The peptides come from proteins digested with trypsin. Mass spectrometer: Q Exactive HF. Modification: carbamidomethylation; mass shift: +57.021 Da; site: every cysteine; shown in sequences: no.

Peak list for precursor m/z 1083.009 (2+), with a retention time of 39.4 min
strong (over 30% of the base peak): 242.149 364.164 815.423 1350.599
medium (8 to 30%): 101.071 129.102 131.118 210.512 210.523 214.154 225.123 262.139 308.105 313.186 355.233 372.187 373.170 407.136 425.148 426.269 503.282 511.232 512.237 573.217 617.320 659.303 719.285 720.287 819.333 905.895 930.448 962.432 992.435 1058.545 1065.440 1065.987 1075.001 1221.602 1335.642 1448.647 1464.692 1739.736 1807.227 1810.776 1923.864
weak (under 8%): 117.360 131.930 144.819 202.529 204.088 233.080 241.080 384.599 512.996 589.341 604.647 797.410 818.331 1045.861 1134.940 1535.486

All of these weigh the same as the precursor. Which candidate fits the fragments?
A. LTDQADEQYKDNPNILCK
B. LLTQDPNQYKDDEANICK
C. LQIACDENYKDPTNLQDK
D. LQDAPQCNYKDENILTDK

LQIACDENYKDPTNLQDK, listed as C. Per candidate, the matched b and y ions number 0 for A, 0 for B, 18 for C and 4 for D.

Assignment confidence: almost certain, 99%
Identified fragments: 242.15 [b2], 815.42 [y7], 1350.60 [b11], 355.23 [b3], 930.45 [y8], 962.43 [y16(2+)], 1058.55 [y9], 1464.69 [y12], 905.90 [y15(2+)], 617.32 [y5], 1810.78 [y15], 1923.86 [y16], 503.28 [y4], 262.14 [y2], 372.19 [y3-H2O], 1739.74 [y14], 101.07 [imm. Q], 426.27 [b4], 225.12 [b2-NH3], 214.15 [a2], 1335.64 [y11], 313.19 [int(QIA)], 129.10 [y1-H2O], 373.17 [y3-NH3], 1221.60 [y10], 797.41 [y7-H2O]